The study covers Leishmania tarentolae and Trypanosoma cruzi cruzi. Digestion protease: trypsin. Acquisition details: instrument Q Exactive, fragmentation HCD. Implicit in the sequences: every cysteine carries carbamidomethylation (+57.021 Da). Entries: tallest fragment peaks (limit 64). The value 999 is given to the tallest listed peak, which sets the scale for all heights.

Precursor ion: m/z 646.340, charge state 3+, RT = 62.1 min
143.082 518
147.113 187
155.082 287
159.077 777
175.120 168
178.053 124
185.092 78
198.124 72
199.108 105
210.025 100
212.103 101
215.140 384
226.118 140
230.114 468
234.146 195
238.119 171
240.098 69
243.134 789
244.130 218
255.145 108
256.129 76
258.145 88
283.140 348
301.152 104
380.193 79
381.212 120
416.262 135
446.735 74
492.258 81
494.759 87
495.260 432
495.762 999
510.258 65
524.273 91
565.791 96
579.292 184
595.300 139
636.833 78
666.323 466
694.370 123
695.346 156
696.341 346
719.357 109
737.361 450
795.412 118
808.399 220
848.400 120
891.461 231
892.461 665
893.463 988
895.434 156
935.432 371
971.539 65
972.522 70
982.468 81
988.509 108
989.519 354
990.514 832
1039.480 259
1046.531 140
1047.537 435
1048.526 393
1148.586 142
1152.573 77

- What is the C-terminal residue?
  Arginine, symbol R.

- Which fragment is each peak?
  y1 (175.120), y4 (492.258), y5 (579.292), y6 (666.323), y7 (737.361), y8 (808.399), y9 (895.434), y10 (982.468), y11 (1039.480), y12 (1152.573), b2 (159.077), b3 (230.114), b4 (301.152), y4-NH3²⁺ (238.119), y7-H2O (719.357), b3-H2O (212.103), b4-H2O (283.140), int(LGS) (258.145)

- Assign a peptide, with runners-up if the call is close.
  SAAADKKLLGSSAASSSMVR
How sure: 99%
Not ruled out: none
Probably mixed in: AATGPPVGQEFSK [z=2] - b2 (143.082), y1 (147.113), y2 (234.146), b3 (244.130), y3 (381.212), y4 (510.258), y8 (891.461), y9 (988.509)